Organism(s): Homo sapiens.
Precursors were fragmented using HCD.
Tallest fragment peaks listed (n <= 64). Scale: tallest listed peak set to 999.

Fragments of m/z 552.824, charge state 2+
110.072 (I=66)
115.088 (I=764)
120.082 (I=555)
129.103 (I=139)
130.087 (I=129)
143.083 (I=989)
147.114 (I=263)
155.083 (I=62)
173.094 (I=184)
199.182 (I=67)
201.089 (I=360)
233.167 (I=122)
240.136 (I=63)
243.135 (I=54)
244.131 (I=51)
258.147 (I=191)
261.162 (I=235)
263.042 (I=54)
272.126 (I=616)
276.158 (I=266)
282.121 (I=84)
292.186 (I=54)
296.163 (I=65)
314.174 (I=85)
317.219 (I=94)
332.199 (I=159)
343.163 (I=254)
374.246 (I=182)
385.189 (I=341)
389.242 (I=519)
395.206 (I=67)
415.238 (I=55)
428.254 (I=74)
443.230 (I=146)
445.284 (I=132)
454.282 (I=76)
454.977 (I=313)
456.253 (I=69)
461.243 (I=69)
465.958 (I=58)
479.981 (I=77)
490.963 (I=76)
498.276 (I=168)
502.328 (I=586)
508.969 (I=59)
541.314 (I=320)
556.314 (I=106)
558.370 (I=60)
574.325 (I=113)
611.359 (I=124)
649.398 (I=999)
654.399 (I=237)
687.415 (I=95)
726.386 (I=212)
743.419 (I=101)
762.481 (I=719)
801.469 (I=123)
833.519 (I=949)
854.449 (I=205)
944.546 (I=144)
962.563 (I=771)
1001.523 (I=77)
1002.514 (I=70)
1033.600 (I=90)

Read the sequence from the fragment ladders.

Precursor (2+) at m/z 552.824: neutral mass 1103.633 Da.

Reading from the C-terminal end, the y series starts at water plus a proton (19.018):
y1 147.114: +128.096 = K
y2 276.158: +129.044 = E
y3 389.242: +113.084 = L/I
y4 502.328: +113.086 = L/I
y5 649.398: +147.070 = F
y6 762.481: +113.083 = L/I
y7 833.519: +71.038 = A
y8 962.563: +129.044 = E
y9 1033.600: +71.037 = A
From the last y ion up to MH+: 71.04 = A

b fragments, read from the N-terminus, starting with one proton (1.007):
b2 143.083: +142.076 = maybe A + A
b3 272.126: +129.043 = E
b4 343.163: +71.037 = A
b5 456.253: +113.090 = L/I

Record: peptide AAEALFLLEK, matched; mass 1103.623 Da, calculated. The mass differences alone cannot distinguish L from I.

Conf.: 0.99
Matched peaks: 147.114 = y1, 276.158 = y2, 389.242 = y3, 502.328 = y4, 649.398 = y5, 762.481 = y6, 833.519 = y7, 962.563 = y8, 1033.600 = y9, 143.083 = b2, 272.126 = b3, 343.163 = b4, 456.253 = b5, 129.103 = y1-H2O, 130.087 = y1-NH3, 258.147 = y2-H2O, 944.546 = y8-H2O, 115.088 = a2, 244.131 = a3, 428.254 = a5, 173.094 = int AE-CO, 201.089 = int AE, 233.167 = int LF-CO, 243.135 = int LE, 261.162 = int LF, 296.163 = int EAL-H2O, 314.174 = int EAL, 332.199 = int ALF, 374.246 = int LFL, 445.284 = int ALFL, 461.243 = int EALF, 120.082 = imm(F)